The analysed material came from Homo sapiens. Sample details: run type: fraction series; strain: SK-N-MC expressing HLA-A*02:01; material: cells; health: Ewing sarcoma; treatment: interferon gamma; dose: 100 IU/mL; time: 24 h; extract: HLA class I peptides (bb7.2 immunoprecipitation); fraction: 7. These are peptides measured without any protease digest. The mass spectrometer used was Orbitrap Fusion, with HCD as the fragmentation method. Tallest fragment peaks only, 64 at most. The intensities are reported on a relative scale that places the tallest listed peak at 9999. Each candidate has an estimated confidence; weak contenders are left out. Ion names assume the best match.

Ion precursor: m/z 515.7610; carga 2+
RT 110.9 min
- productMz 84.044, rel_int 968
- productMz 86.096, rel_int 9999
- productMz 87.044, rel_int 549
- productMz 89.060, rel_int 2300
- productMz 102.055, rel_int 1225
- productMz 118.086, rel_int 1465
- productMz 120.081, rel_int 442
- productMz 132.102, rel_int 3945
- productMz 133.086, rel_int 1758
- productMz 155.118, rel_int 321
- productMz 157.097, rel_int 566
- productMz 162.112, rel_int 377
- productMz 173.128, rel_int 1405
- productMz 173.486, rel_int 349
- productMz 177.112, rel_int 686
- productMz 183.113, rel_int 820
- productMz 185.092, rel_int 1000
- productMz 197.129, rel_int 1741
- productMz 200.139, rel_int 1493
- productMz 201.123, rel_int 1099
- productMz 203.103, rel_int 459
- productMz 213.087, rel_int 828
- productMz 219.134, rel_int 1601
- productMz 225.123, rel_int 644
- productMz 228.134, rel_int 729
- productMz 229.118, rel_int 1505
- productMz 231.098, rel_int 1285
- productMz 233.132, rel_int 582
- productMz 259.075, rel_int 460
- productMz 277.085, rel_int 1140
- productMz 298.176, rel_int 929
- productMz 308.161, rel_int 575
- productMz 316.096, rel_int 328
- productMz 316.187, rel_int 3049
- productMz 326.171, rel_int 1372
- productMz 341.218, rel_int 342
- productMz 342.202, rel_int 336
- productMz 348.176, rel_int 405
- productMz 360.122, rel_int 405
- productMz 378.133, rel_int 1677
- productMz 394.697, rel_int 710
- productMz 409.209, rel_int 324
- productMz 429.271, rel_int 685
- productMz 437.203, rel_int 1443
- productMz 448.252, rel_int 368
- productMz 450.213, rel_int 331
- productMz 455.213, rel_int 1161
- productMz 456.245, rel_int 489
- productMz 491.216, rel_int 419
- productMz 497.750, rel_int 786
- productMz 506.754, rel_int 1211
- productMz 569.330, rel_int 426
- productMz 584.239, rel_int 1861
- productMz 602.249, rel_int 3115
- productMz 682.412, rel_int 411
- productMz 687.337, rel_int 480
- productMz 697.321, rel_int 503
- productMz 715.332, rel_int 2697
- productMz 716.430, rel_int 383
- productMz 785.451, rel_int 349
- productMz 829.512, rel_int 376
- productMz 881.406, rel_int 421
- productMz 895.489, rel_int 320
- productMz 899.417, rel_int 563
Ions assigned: {"y1+ +I": 132.102, "y2+ +S": 219.134, "y3+ +P": 316.187, "y4+ +L": 429.271, "b2+ +[Gln->pyro-Glu]-QL": 225.123, "b3+ +T": 326.171, "b4+ +E": 455.213, "b5+ +M[Oxidation]": 602.249, "b6+ +L": 715.332, "b8+ +PS": 899.417, "y2-H2O+": 201.123, "y6-H2O+": 687.337, "b3-H2O+": 308.161, "b4-H2O+": 437.203, "b5-H2O+": 584.239, "b6-H2O+": 697.321, "b8-H2O+": 881.406, "a1+": 84.044, "a2+": 197.129, "a3+": 298.176, "precursor-H2O++": 506.754, "internal-PS-CO": 157.097, "internal-PS": 185.092, "internal-TE-CO": 203.103, "internal-TE-H2O": 213.087, "internal-TE": 231.098, "internal-EM[Oxidation]-H2O": 259.075, "internal-EM[Oxidation]": 277.085, "internal-TEM[Oxidation]-H2O": 360.122, "internal-TEM[Oxidation]": 378.133, "internal-LTEM[Oxidation]": 491.216, "immonium L/I": 86.096, "immonium E": 102.055}
Possible sequences:
- [Gln->pyro-Glu]-QLTEM[Oxidation]LPSI	firm
Molecular formula: C45H75N9O16S | Calculated monoisotopic mass: 1029.5052 Da | Explained intensity: 70% | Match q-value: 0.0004 | From protein: Transcription factor BTF3 (BTF3, P20290) | Taxon: Homo sapiens